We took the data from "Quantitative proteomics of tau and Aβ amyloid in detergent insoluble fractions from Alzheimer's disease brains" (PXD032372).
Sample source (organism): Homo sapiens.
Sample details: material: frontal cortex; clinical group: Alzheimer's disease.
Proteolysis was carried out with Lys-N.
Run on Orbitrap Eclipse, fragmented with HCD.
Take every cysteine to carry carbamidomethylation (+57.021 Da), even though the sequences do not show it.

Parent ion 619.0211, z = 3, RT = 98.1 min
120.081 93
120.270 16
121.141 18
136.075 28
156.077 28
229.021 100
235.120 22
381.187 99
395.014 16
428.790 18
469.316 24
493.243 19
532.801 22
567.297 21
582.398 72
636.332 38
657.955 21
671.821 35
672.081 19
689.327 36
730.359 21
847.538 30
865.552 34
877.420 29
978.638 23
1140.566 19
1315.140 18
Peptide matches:
- KGLVAIPVSIFYSVPHQ [0.90]
Calculated mass: 1854.0404 Da; Mass error: +0.6 ppm; From protein: Kynurenine--oxoglutarate transaminase 1 (KYAT1, Q16773); Stretches of unproven order: K1-A5, P7-S9, S13-V14, P15-Q17
Fragment assignments: 120.08 -> immonium F, 136.08 -> immonium Y, 235.12 -> internal-PH, 381.19 -> y3, 469.32 -> b5, 567.30 -> y5, 582.40 -> b6, 730.36 -> y6, 847.54 -> b9-H2O, 865.55 -> b9, 877.42 -> y7, 978.64 -> b10